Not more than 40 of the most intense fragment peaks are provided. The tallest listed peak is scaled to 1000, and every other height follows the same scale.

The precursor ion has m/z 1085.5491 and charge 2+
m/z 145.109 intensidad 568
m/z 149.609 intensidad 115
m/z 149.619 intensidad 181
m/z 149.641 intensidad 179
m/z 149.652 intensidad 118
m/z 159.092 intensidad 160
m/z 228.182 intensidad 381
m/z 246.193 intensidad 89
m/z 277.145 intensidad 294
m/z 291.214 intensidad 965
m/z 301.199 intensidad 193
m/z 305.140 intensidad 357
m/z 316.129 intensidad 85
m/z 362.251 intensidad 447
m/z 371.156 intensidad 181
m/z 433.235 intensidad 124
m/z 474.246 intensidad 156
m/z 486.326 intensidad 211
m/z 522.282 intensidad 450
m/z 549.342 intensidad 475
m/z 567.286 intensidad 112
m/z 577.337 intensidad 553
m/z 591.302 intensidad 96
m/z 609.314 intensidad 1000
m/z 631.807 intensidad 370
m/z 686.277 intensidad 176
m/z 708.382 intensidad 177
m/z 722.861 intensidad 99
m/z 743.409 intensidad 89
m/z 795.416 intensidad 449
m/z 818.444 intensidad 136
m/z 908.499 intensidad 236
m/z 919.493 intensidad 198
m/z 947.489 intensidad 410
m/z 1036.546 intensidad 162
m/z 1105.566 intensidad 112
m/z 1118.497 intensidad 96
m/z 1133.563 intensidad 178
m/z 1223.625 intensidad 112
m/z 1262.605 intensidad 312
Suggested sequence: (itraq4)-C(cam)K(itraq4)PSGEWEISVSC(cam)AK(itraq4) (almost certain)
Calculated monoisotopic mass: 2169.0924 Da | Matched intensity: 81% | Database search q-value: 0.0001 | Precursor neutral mass: 2169.084 Da | Termini: one end was not made by the enzyme
Peaks accounted for: cleaved tag at 145.109, immonium W at 159.092, a1 at 277.145, y1 at 291.214, b1 at 305.140, int. EW at 316.129, y2 at 362.251, int. PSGE at 371.156, y3 at 522.282, a2 at 549.342, b7(2+) at 567.286, b2 at 577.337, y4-H2O at 591.302, y4 at 609.314, b8(2+) at 631.807, int. PSGEWE at 686.277, y5 at 708.382, b10-H2O(2+) at 722.861, b4-H2O at 743.409, y6 at 795.416, b5 at 818.444, y7 at 908.499, a6 at 919.493, b6 at 947.489, a7 at 1105.566, b7 at 1133.563, y9 at 1223.625, b8 at 1262.605

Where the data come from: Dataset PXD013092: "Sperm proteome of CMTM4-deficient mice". Biological source: Mus musculus. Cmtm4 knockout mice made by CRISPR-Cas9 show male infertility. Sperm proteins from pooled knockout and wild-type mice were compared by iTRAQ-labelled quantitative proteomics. Conditions of this sample: material: sperm; itraq mix: Cmtm4 knockout and wild type. The enzyme used for digestion was trypsin. Data were collected on Q Exactive.